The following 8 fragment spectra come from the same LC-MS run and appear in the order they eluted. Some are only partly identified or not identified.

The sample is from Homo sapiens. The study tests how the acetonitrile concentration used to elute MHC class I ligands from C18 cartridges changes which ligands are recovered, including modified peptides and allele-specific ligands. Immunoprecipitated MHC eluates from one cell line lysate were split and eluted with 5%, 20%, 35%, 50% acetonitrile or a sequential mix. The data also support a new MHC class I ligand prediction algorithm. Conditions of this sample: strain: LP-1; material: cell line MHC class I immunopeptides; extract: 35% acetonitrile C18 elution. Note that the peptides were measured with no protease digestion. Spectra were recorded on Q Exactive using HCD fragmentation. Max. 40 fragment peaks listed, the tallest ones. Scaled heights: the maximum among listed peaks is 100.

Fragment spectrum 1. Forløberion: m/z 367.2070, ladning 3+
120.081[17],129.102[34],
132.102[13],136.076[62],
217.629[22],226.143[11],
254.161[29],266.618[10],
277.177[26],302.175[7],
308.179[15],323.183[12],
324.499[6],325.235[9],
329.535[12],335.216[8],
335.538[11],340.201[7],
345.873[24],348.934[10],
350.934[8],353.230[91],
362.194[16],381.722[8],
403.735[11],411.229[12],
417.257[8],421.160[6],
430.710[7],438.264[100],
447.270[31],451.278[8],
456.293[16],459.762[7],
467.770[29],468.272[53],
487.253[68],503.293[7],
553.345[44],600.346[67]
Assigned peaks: y1 = 132.102, b2 = 254.161, a3 = 325.235, b3-H2O = 335.216, prec-CH4SO(3+) = 345.873, b3 = 353.230, y4 = 503.293, y5 = 600.346
Top hit: RPVM[Oxidation]PSRQI 90%

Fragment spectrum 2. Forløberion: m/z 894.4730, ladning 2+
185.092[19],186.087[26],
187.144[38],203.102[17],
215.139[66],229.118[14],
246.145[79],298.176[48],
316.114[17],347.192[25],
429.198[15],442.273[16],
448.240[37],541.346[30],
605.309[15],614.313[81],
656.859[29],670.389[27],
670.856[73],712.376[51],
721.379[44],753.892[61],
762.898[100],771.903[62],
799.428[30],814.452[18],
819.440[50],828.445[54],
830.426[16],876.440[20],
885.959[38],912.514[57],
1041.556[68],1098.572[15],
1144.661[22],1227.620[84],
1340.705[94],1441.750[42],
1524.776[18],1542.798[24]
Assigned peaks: none
Top hit: no peptide assigned

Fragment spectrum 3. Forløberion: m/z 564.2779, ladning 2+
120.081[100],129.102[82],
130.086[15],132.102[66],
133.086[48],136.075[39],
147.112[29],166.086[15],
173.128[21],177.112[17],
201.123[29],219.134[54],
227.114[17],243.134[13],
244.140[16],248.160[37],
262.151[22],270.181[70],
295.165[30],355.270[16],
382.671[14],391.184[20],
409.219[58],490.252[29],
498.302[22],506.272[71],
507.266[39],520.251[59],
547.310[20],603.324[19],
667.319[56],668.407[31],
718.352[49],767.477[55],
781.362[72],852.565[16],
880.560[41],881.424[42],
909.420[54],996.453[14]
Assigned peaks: immonium F = 120.081, y1 = 132.102, y2-H2O = 201.123, y2 = 219.134, b2-NH3 = 227.114, b2 = 244.140, b6-NH3(2+) = 382.671, b6(2+) = 391.184, b4 = 520.251, b5 = 667.319, b6 = 781.362, a7 = 881.424, b7 = 909.420, b8 = 996.453
Top hit: SRFEFNQSL 95%

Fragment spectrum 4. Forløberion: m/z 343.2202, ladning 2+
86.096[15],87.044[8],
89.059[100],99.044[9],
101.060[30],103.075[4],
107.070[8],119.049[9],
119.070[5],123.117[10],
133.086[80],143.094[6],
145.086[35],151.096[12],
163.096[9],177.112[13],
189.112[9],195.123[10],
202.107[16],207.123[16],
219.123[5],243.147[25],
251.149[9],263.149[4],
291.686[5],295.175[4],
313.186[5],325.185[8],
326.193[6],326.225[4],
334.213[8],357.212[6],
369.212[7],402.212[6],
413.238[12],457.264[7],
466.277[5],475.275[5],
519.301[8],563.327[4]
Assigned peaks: none
Top hit: unknown

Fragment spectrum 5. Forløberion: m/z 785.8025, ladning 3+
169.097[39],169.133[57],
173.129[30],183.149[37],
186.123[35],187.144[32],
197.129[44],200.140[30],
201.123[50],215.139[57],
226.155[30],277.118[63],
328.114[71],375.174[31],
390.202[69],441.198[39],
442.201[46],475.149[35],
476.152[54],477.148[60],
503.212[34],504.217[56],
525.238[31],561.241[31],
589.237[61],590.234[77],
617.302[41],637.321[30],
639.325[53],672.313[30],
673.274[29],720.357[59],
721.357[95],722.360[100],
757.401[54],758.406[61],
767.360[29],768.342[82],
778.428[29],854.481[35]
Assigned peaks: none
Top hit: no peptide assigned

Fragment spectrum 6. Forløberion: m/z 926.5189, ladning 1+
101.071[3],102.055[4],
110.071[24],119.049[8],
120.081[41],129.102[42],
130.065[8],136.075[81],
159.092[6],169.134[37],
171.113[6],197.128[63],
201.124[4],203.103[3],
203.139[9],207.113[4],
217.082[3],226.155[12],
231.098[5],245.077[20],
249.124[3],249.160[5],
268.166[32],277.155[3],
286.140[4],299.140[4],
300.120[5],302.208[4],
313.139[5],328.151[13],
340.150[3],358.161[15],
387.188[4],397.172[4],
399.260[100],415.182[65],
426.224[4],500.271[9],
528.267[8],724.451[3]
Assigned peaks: immonium E = 102.055, y2 = 203.139, a2 = 217.082, b2 = 245.077, int(GIP) = 268.166, y3 = 302.208, b3 = 358.161, a4 = 387.188, b4-H2O = 397.172, y4 = 399.260, b4 = 415.182, a5 = 500.271, b5 = 528.267
Top hit: DEIGIPVAL 95%

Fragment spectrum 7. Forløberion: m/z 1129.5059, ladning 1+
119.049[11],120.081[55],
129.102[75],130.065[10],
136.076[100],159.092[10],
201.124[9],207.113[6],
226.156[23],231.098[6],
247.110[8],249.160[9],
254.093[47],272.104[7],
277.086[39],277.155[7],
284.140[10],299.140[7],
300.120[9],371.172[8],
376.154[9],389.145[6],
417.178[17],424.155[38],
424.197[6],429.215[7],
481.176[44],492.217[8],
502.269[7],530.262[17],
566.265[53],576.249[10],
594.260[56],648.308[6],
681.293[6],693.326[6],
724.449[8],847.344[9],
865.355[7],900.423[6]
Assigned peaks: immonium F = 120.081, immonium Y = 136.076, b2 = 226.156, y5-H2O = 576.249, y5 = 594.260, b8-CH4SO = 900.423
Top hit: KPYM[Oxidation]APEMF 40%; else KPYMAPEM[Oxidation]F 15%
The peaks do not settle the modification site.

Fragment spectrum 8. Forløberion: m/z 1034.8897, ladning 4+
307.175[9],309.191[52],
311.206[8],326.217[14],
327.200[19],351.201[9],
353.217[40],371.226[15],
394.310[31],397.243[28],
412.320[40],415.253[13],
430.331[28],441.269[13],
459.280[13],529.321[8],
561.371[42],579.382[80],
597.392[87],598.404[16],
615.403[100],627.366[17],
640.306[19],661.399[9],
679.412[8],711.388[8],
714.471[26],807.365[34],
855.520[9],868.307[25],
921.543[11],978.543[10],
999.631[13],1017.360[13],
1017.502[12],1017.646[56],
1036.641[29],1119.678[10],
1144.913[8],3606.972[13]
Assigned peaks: none
Top hit: none found